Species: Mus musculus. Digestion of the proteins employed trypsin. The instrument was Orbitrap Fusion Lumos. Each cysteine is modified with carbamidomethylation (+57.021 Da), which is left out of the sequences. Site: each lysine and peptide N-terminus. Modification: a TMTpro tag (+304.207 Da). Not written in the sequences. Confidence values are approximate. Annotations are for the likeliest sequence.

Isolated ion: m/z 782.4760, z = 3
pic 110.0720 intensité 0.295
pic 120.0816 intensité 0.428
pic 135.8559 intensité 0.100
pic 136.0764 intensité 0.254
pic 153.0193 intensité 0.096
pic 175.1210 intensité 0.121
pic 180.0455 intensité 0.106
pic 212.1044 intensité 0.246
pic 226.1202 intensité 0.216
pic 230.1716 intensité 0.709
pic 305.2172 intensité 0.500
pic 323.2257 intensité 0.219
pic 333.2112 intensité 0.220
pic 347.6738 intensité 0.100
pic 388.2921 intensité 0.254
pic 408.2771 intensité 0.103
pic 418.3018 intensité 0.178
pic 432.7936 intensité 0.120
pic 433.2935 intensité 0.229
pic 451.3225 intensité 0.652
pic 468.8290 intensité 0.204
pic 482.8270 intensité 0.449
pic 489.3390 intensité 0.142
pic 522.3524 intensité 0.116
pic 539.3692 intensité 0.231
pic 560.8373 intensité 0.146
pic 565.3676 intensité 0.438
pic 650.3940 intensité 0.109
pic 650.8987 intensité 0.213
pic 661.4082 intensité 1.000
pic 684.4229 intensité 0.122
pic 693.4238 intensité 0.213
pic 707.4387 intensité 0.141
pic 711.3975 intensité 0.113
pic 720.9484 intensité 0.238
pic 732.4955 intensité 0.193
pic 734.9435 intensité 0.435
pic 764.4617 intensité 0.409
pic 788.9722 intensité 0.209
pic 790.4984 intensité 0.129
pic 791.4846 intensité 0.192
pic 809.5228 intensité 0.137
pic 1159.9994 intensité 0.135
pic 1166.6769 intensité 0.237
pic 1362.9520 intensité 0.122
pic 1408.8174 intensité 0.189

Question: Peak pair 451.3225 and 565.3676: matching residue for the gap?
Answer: Subtraction gives 114.0451, which matches the residue mass of asparagine (N) (114.0429).

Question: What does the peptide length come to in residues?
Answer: The peptide is 12 residues long.

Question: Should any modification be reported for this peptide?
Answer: None.

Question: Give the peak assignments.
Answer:
451.3225  y1
565.3676  y2
693.4238  y3
764.4617  y4
433.2935  b2^2
482.8270  b3^2
539.3692  b4^2
661.4082  b6^2
734.9435  b7^2
791.4846  b8^2
120.0816  imm(F)
305.2172  cleaved tag

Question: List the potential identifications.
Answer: KQVIEDFIAQNK (confidence 0.99)

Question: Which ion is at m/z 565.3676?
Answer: The peak at m/z 565.3676 is y2: the last 2 residues (NK), charge 1+.